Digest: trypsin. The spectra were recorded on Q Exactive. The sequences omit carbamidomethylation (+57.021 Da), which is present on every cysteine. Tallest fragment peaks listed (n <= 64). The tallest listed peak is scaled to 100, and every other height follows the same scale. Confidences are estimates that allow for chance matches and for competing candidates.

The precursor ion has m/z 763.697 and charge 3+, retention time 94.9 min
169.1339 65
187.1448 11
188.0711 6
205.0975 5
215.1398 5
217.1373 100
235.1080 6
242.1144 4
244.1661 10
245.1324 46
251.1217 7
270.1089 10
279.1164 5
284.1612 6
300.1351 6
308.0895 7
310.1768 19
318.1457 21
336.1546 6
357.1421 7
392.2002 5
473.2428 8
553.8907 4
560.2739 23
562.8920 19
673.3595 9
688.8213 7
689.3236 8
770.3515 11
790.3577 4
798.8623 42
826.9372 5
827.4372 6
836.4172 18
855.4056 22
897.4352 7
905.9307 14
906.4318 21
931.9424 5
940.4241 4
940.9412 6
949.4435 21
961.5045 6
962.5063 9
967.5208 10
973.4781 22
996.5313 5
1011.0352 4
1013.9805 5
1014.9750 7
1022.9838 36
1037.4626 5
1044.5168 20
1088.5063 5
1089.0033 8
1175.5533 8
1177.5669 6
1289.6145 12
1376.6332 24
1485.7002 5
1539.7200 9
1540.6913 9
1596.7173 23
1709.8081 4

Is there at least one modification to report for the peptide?
No, nothing to report.

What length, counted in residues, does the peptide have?
Residues: 19.

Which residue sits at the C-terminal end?
It is lysine (K).

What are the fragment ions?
{"a2+": 217.14, "b2+": 245.13, "y13++": 798.86, "y17++": 1022.98, "y11+": 1376.63, "y4+": 560.27, "y13+": 1596.72, "y14++": 855.41, "y7+": 973.48, "int(FST-H2O)": 318.15, "y16++": 949.44, "y15++ isotope": 906.43, "y8+": 1044.52, "y2+": 310.18, "y6+": 836.42, "y15++": 905.93, "y10+": 1289.61, "y12++": 770.35, "int(TL-CO)": 187.14, "y5+": 673.36, "y9+": 1175.55, "y18++ isotope": 1089.00, "y11++ isotope": 689.32, "y3+": 473.24, "y11++": 688.82, "int(MF-CO)": 251.12, "int(FS)": 235.11, "int(FST)": 336.15, "y16-NH3++": 940.94, "y17-H2O++": 1013.98, "int(TL)": 215.14, "y18++": 1088.51, "int(MF)": 279.12, "b3+": 392.20, "y14+": 1709.81, "y13-NH3++": 790.36}

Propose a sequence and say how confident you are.
IMFSTLGYSNMAHYISYYK
Certainty: almost certain

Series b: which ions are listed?
b2 and b3.

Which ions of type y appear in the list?
y2, y3, y4, y5, y6, y7, y8, y9, y10, y11, y12, y13, y14, y15, y16, y17 and y18.

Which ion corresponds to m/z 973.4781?
m/z 973.4781 corresponds to y7+, i.e. the last 7 residues (HYISYYK), charge 1+.